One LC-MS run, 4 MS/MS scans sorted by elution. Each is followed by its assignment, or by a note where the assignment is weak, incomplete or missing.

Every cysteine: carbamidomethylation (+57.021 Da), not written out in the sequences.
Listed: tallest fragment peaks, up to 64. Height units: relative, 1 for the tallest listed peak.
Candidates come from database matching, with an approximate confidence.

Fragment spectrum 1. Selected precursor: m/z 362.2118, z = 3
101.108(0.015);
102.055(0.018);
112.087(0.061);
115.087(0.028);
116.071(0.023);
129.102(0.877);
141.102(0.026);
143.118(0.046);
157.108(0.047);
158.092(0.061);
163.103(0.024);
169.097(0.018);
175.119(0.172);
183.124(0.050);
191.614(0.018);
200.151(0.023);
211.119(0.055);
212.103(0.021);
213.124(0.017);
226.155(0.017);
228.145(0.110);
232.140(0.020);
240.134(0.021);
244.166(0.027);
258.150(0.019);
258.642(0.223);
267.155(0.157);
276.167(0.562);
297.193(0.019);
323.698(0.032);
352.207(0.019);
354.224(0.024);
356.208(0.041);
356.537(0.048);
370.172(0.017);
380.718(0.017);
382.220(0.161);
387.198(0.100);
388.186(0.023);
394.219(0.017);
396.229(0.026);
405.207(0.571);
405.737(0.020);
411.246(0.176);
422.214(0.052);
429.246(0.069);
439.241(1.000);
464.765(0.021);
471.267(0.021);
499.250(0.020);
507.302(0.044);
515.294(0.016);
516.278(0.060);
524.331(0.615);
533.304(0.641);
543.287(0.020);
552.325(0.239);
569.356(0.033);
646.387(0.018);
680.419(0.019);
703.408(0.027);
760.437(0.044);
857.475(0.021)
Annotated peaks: 175.119 is y1 +R; 276.167 is y2 +T; 405.207 is y3 +E; 533.304 is y4 +K; 267.155 is y4++; 646.387 is y5 +I; 323.698 is y5++; 703.408 is y6 +G; 352.207 is y6++; 760.437 is y7 +G; 380.718 is y7++; 429.246 is y8++ +P; 464.765 is y9++ +A; 228.145 is b2 +RA; 163.103 is b3++ +P; 382.220 is b4 +G; 191.614 is b4++; 439.241 is b5 +G; 552.325 is b6 +I; 680.419 is b7 +K; 157.108 is y1-H2O; 158.092 is y1-NH3; 387.198 is y3-H2O; 388.186 is y3-NH3; 515.294 is y4-H2O; 516.278 is y4-NH3; 258.150 is y4-H2O++; 258.642 is y4-NH3++; 211.119 is b2-NH3; 422.214 is b5-NH3; 396.229 is b8-H2O++; 200.151 is a2; 354.224 is a4; 411.246 is a5; 524.331 is a6; 356.208 is parent-H2O+++; 356.537 is parent-NH3+++; 141.102 is int. AP-CO; 169.097 is int. AP; 212.103 is int. PGG; 101.108 is immonium K; 102.055 is immonium E; 112.087 is immonium R-NH3
Interpretation: RAPGGIKETR (very high, 99%)
Share of listed intensity explained: 81%
Taxon: Homo sapiens

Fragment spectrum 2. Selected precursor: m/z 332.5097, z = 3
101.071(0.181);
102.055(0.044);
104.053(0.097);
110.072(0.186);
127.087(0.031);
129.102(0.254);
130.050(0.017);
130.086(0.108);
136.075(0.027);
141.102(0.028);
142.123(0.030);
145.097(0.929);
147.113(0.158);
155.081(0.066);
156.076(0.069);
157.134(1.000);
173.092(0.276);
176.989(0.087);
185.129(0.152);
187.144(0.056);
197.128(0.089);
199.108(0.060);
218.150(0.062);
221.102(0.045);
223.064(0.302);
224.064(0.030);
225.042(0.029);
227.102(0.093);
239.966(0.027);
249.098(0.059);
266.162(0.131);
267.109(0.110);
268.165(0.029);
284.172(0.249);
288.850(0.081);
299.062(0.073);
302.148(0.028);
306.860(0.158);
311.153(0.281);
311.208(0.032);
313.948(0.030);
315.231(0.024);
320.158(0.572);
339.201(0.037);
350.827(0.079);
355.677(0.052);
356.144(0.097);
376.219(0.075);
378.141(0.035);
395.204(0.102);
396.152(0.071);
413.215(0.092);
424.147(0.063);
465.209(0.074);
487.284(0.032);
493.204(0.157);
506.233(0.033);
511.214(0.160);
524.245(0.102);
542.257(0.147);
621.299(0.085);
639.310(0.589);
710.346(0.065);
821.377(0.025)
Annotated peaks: 147.113 is y1 +K; 284.172 is y2 +H; 413.215 is y3 +E; 542.257 is y4 +E; 639.310 is y5 +P; 320.158 is y5++; 710.346 is y6 +A; 355.677 is y6++; 185.129 is b2 +AL; 129.102 is y1-H2O; 130.086 is y1-NH3; 266.162 is y2-H2O; 395.204 is y3-H2O; 524.245 is y4-H2O; 621.299 is y5-H2O; 311.153 is y5-H2O++; 268.165 is b3-H2O; 339.201 is b4-H2O; 157.134 is a2; 145.097 is int. TA-CO; 155.081 is int. TA-H2O; 173.092 is int. TA; 199.108 is int. PE-CO; 227.102 is int. PE; 249.098 is int. EH-H2O; 267.109 is int. EH; 356.144 is int. PEE; 378.141 is int. EEH-H2O; 396.152 is int. EEH; 493.204 is int. PEEH; 102.055 is immonium E; 110.072 is immonium H
Interpretation: ALTAPEEHK (very high, 99%)
Share of listed intensity explained: 75%

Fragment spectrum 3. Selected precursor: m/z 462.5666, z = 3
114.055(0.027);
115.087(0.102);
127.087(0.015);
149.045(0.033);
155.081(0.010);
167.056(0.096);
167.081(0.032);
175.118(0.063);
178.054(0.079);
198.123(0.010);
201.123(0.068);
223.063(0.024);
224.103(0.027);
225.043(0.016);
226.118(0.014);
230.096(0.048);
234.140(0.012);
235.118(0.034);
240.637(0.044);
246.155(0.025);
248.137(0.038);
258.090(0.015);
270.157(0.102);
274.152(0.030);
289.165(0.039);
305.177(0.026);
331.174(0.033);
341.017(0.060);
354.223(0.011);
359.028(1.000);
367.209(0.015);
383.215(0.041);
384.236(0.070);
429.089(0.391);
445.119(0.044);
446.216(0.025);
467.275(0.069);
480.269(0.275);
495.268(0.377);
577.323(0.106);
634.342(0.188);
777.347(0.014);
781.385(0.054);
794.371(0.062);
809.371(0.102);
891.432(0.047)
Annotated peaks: 175.118 is y1 +R; 246.155 is y2 +A; 383.215 is y3 +H; 480.269 is y4 +P; 240.637 is y4++; 577.323 is y5 +P; 289.165 is y5++; 634.342 is y6 +G; 794.371 is y7 +C; 891.432 is y8 +P; 446.216 is y8++; 114.055 is b1 +(ac)-A; 270.157 is b2 +R; 367.209 is b3 +P; 495.268 is b4 +Q; 248.137 is b4++; 809.371 is b7 +PCG; 777.347 is y7-NH3; 467.275 is a4
Interpretation: (ac)-ARPQPCGPPHAR (very high, 99%)
Share of listed intensity explained: 41%
Taxon: Homo sapiens

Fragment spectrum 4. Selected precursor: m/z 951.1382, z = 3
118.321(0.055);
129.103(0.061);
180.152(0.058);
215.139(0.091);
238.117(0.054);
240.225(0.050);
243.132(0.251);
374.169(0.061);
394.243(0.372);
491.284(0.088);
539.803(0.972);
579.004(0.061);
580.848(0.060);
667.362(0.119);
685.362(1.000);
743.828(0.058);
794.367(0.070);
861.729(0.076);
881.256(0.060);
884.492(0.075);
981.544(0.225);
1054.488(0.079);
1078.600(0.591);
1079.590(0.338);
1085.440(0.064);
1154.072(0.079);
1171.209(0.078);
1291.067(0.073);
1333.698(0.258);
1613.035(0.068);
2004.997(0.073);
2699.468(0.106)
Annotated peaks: 685.362 is y6; 884.492 is y8 +AK; 981.544 is y9 +P; 491.284 is y9++; 1078.600 is y10 +P; 539.803 is y10++; 667.362 is y13++ +PSA; 243.132 is b2 +LE; 374.169 is b3 +M; 215.139 is a2; 394.243 is int. PPAK
Interpretation: LEMTAAKNTNNN(deam)QSPSAPPAKPPSTQR (very low, 20%) / LEMTAAKN(deam)TNNNQSPSAPPAKPPSTQR (very low, 20%) / LEMTAAKNTN(deam)NNQSPSAPPAKPPSTQR (very low, 20%) / LEMTAAKNTNN(deam)NQSPSAPPAKPPSTQR (very low, 15%)
Positional isomers that this scan does not fully resolve.

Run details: The specimen is from Homo sapiens. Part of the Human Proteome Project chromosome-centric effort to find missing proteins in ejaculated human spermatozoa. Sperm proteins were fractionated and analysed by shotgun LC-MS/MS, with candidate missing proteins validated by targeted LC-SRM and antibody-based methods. Sample conditions: material: ejaculated spermatozoa. Enzyme used for proteolysis: trypsin. Ion dissociation was performed by HCD.